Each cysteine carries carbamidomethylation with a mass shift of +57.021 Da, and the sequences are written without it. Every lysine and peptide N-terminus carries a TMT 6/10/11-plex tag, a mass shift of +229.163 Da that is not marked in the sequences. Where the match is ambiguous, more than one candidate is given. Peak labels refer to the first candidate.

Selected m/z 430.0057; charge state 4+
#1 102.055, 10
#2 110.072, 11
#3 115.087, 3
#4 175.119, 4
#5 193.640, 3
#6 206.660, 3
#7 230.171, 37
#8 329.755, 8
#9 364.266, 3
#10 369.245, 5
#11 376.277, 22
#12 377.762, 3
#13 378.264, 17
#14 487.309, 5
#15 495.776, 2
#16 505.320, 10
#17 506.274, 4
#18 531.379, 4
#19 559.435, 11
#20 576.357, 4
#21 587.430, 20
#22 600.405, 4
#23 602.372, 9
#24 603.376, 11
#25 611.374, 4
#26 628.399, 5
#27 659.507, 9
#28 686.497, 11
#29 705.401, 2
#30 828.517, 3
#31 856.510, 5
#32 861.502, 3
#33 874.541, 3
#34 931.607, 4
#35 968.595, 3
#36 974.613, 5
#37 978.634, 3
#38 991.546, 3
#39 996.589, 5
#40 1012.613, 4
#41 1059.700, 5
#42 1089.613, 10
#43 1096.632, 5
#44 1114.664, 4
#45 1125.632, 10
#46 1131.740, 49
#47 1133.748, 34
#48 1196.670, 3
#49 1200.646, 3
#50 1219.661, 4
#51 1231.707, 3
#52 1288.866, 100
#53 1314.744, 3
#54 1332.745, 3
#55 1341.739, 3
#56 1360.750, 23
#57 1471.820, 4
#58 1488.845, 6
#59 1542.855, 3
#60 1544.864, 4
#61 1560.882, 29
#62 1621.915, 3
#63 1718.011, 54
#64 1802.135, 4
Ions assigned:
E immonium 102.055
b1 2+ 193.640
tag ion 230.171
y1 376.277
y2-H2O 487.309
y6 2+ 495.776
y2 505.320
y3 576.357
a3 600.405
b3-NH3 611.374
b3 628.399
y4 705.401
a5 828.517
b5 856.510
y5 861.502
b6 1012.613
y7 1089.613
y8-H2O 1200.646
b9 1341.739
Top candidate: RLEVEREAEK, probability 0.90
Mods: only the fixed ones
Elemental formula: C68[13C]8H131N19[15N]2O23
Calculated mass: 1715.9936 Da
Error: +0.1 ppm
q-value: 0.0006
Source protein: Leucine-rich repeat-containing protein 59 (LRRC59, Q96AG4)
Residues: 162-171
Taxon: Homo sapiens
Neutral mass: 1715.994 Da
Order not fixed by the main ion series: L2-E3

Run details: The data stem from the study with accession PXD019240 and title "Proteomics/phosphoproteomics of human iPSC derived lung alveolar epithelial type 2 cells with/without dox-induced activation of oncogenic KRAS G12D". The material is from Homo sapiens. enzyme=trypsin. Analysis was carried out on Q Exactive HF-X. These are deconvoluted peaks, so an ion of higher charge, the precursor included, can appear at its 1+ m/z.